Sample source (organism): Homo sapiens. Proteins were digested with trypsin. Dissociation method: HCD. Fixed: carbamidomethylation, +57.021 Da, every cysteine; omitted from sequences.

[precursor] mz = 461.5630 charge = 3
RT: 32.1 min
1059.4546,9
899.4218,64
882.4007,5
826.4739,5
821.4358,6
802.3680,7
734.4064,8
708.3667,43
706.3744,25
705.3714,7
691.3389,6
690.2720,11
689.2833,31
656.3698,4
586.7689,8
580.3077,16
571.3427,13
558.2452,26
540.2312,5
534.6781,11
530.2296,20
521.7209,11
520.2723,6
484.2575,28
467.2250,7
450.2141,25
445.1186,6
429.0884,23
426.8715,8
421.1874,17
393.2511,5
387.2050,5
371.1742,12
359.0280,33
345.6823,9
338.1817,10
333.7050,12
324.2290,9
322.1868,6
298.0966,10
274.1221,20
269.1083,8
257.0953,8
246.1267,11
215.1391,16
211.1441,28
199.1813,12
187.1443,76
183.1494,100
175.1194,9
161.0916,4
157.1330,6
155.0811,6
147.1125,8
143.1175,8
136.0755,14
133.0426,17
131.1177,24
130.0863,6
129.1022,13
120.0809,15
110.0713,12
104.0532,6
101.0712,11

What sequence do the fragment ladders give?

The precursor sits at m/z 461.5630 with charge 3+, so the neutral mass is 1381.667 Da.

Here is the y series, read from the C-terminus and starting from water plus a proton (19.018):
y1 147.1125: +128.0947 = K
y3 421.1874: +274.0749 = a gap that may be C(+57.02) + N (this step gives no order)
y4 558.2452: +137.0578 = H
y5 689.2833: +131.0381 = M
y6 802.3680: +113.0847 = L/I
y7 899.4218: +97.0538 = P
y8 1059.4546: +160.0328 = C(+57.02)
Remainder from the last y ion to MH+: 323.22 = a stretch that the mass alone does not identify

From a start of one proton (1.007), the b ions read from the N-terminal end:
b2 211.1441: +210.1368 = a gap that may be L/I + P (this step gives no order)
b3 324.2290: +113.0849 = L/I
b4 484.2575: +160.0285 = C(+57.02)

These steps get as far as [gap 210.1368]LCPLMH[gap 274.0749]K, leaving the gaps open. Any L could be I.

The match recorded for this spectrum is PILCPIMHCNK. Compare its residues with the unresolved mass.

The gap of 210.1368 is PI, calculated 210.137.
The gap of 274.0749 is C[Carbamidomethyl]N, calculated 274.074.
The whole peptide comes to 1381.667 Da, against 1381.667 measured.

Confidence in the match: confident, 99%
Identified fragments: 183.1494 -> a2; 899.4218 -> y7; 689.2833 -> y5; 484.2575 -> b4; 211.1441 -> b2; 558.2452 -> y4; 450.2141 -> y7^2+; 274.1221 -> LC internal; 530.2296 -> y8^2+; 421.1874 -> y3; 133.0426 -> imm C(cam); 129.1022 -> y1-18; 110.0713 -> imm H; 371.1742 -> LCP internal; 521.7209 -> y8-17^2+; 246.1267 -> LC-28 internal; 298.0966 -> HC internal; 1059.4546 -> y8; 324.2290 -> b3; 586.7689 -> y9^2+; 147.1125 -> y1; 269.1083 -> MH internal; 802.3680 -> y6; 104.0532 -> imm M; 130.0863 -> y1-17; 882.4007 -> y7-17; 387.2050 -> ILC internal; 540.2312 -> y4-18